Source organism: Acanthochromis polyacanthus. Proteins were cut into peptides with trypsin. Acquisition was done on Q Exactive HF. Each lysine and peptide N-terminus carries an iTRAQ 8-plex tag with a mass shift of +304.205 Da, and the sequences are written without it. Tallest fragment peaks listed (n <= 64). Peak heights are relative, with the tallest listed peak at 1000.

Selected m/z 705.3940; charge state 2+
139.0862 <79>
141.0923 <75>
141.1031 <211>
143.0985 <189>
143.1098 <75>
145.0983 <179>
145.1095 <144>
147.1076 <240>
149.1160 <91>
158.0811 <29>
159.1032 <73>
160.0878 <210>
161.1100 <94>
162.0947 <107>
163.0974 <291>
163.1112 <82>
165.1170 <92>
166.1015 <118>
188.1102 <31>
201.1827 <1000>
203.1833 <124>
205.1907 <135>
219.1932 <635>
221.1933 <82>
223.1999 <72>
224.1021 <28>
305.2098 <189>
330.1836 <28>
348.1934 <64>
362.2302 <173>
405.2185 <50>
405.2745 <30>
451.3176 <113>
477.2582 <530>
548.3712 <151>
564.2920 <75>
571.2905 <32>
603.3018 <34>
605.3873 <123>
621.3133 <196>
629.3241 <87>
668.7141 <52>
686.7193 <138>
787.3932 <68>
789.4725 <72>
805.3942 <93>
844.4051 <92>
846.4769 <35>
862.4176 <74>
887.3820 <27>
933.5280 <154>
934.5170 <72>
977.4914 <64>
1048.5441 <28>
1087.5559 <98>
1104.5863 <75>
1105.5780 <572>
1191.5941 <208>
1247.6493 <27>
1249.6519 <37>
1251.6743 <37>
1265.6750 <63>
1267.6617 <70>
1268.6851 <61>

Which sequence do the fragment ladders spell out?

In neutral form, the 2+ precursor at m/z 705.3940 has a mass of 1408.773 Da.

y series from the C-terminal end, starting value H2O + H+ (19.018):
y1 451.3176: +432.2998 = K(+304.21)
y2 548.3712: +97.0536 = P
y3 605.3873: +57.0161 = G
y5 789.4725: +184.0852 = a gap consistent with P + S
y7 933.5280: +144.0555 = a gap consistent with G + S
y8 1048.5441: +115.0161 = D
From the end of the y ladder to the whole peptide (MH+): 361.24 = G with the terminal +304.21

b ions: N-terminus first, starting mass one proton (1.007):
b1 362.2302: +361.2229 = G with the terminal +304.21
b2 477.2582: +115.0280 = D
b3 564.2920: +87.0338 = S
b4 621.3133: +57.0213 = G
b6 805.3942: +184.0809 = a gap consistent with P + S
b7 862.4176: +57.0234 = G
Delta mass, final b ion to full peptide (MH+ minus water): 529.35 = a gap consistent with K(+304.21) + P

The steps fix GDSG[184.0809]GPK, where a mass stands for residues that they leave open.

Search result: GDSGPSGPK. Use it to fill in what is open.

Gap 184.0809 -> PS (184.085)
The peptide's calculated mass is 1408.777 Da.

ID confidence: secure, 99%
Identified fragments: y1 at 451.3176, y2 at 548.3712, y3 at 605.3873, y5 at 789.4725, y7 at 933.5280, y8 at 1048.5441, b1 at 362.2302, b2 at 477.2582, b3 at 564.2920, b4 at 621.3133, b6 at 805.3942, b7 at 862.4176, b4-H2O at 603.3018, b6-H2O at 787.3932, b7-H2O at 844.4051, whole tag at 305.2098